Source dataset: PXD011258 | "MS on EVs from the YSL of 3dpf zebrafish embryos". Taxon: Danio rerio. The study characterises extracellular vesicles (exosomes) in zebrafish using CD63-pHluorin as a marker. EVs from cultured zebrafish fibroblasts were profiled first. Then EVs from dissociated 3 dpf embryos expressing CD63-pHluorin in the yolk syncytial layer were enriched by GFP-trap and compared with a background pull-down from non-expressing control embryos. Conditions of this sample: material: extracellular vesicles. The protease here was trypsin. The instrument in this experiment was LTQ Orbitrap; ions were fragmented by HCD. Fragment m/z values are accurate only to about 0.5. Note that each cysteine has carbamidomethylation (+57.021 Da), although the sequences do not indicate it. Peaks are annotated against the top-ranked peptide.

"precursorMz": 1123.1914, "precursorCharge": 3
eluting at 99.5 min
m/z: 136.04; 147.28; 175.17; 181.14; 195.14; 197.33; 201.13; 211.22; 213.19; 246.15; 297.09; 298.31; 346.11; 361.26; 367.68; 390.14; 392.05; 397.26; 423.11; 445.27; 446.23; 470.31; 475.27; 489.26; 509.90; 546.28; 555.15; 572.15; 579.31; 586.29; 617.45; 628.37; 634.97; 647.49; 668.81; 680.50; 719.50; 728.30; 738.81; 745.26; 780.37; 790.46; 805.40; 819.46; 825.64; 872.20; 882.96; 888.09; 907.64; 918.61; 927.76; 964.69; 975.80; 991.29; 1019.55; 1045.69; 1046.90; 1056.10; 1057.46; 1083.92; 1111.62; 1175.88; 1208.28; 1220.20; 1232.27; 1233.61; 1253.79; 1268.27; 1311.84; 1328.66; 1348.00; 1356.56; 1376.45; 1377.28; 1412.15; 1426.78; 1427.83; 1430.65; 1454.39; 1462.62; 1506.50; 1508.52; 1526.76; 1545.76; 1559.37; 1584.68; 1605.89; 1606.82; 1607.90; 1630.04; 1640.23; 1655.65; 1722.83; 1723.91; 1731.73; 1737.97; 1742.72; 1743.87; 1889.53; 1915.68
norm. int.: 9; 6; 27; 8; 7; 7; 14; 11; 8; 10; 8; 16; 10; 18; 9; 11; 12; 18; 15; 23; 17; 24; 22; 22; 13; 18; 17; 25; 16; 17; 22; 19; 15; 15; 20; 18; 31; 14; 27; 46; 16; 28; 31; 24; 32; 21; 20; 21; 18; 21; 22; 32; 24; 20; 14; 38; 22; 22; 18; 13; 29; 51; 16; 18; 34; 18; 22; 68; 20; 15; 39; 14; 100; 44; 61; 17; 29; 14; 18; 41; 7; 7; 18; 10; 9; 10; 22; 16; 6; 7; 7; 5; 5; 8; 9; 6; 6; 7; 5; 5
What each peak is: 147.28 is y1, 475.27 is y4, 647.49 is y6, 805.40 is y8, 668.81 is y13(2+), 1508.52 is y15, 1605.89 is y16, 1742.72 is y17, 872.20 is y17(2+), 1175.88 is y22(2+), 1232.27 is y23(2+), 1348.00 is y25(2+), 1376.45 is y26(2+), 1412.15 is y27(2+), 1462.62 is y28(2+), 1526.76 is y29(2+), 1584.68 is y30(2+), 201.13 is b2, 445.27 is b4, 546.28 is b5, 617.45 is b6, 509.90 is b10(2+), 1545.76 is b30-H2O(2+), 1606.82 is y16+i, 1743.87 is y17+i
Match: VTDETAGCALTCAQFHPDGLIFGTGTGDSQIK - very high, 98%
Monoisotopic mass: 3366.5497 Da | Precursor error: +0.8 ppm | Protein's organism: Danio rerio | Precursor neutral mass: 3366.552 Da | Order taken from the database: V1-T2, C8-A9, T11-F15, D18-G19, L20-T24, G25-T26, G27-D28, S29-I31